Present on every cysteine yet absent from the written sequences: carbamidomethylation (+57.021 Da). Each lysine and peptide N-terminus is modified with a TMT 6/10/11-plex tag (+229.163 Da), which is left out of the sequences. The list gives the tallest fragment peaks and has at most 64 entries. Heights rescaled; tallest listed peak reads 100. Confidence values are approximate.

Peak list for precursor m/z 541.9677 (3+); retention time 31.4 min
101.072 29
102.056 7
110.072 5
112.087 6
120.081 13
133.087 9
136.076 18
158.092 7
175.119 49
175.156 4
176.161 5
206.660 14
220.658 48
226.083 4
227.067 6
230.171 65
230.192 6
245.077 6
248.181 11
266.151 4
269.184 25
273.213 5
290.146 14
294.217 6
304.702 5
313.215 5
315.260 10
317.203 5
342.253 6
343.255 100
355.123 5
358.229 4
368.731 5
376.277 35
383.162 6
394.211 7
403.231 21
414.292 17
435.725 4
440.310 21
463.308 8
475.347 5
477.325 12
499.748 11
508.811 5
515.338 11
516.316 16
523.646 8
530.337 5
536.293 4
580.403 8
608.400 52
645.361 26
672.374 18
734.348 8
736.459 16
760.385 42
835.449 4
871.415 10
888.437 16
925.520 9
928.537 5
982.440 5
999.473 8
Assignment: LPPAQQDEIIDR [very high]
Mods: only the fixed ones | Formula: C68[13C]4H119N18[15N]O23 | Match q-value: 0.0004 | Measured neutral mass: 1622.881 Da
Fragment ions: imm Q = 101.072, imm E = 102.056, imm R-NH3 = 112.087, y1-NH3+ = 158.092, y1+ = 175.119, int(DE-H2O) = 227.067, cleaved tag = 230.171, int(DE) = 245.077, int(PPA) = 266.151, y2+ = 290.146, a1+ = 315.260, b1+ = 343.255, int(PPAQ) = 394.211, y3+ = 403.231, y7-H2O++ = 435.725, b2+ = 440.310, y8-H2O++ = 499.748, y4+ = 516.316, p-NH3+++ = 536.293, a4+ = 580.403, b4+ = 608.400, y5+ = 645.361, b5+ = 736.459, y6+ = 760.385, y7-NH3+ = 871.415, y7+ = 888.437, y8-NH3+ = 999.473

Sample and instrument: The sample under study is from Mus musculus. Sample details: material: brain; tmt mix: wobbler and wild type; fraction: 5. Proteins were cut into peptides with trypsin. Note that the instrument was Q Exactive.